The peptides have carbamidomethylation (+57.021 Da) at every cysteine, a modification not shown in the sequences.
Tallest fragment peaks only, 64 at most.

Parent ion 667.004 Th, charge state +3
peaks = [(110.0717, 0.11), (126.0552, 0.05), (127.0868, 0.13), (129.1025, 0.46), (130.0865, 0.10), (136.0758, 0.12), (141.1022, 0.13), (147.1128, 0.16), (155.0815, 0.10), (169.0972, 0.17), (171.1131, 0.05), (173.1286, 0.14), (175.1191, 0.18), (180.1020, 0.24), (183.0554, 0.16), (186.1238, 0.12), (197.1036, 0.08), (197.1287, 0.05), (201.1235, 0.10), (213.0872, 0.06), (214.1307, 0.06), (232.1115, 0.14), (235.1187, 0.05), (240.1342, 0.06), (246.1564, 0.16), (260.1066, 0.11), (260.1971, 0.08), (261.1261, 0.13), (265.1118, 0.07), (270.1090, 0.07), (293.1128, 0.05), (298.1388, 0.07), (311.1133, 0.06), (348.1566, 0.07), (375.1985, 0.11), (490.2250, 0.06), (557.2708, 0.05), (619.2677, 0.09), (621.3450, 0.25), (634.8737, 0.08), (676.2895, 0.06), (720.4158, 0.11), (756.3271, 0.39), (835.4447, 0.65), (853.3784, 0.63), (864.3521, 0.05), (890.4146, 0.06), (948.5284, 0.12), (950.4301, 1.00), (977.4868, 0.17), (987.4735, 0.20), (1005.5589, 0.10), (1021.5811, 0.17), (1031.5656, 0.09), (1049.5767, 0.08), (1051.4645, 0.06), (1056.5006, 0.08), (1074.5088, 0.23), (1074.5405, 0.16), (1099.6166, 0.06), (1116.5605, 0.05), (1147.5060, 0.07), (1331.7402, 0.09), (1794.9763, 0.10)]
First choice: GRPPAAAVDLTPPHEDEAR
ID confidence: near certain, 99%
Calculated monoisotopic mass: 1997.9919 Da; Bonds covered: 13 of 18; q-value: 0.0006; Order taken from the database: G1-R2, P3-A7
Interpreted peaks: 175.1191 -> y1 | 246.1564 -> y2 | 375.1985 -> y3 | 490.2250 -> y4 | 619.2677 -> y5 | 756.3271 -> y6 | 853.3784 -> y7 | 950.4301 -> y8 | 214.1307 -> b2 | 621.3450 -> b7 | 720.4158 -> b8 | 835.4447 -> b9 | 948.5284 -> b10 | 1049.5767 -> b11 | 197.1036 -> b2-NH3 | 1031.5656 -> b11-H2O | 1021.5811 -> a11 | 141.1022 -> internal-PA-CO | 169.0972 -> internal-PA | 171.1131 -> internal-AV | 235.1187 -> internal-PH | 240.1342 -> internal-PAA | 110.0717 -> H immonium

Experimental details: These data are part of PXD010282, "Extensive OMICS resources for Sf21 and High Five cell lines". Species listed for the study: Spodoptera frugiperda and Trichoplusia ni. Sample details: strain: Sf21; material: cells; extract: tryptic peptides, high pH reversed-phase prefractionated; method: MaxQuant Andromeda peak list, HCD FTMS. Proteins were cut into peptides with trypsin. Fragment peaks have been charge-reduced to 1+ wherever their charge could be determined.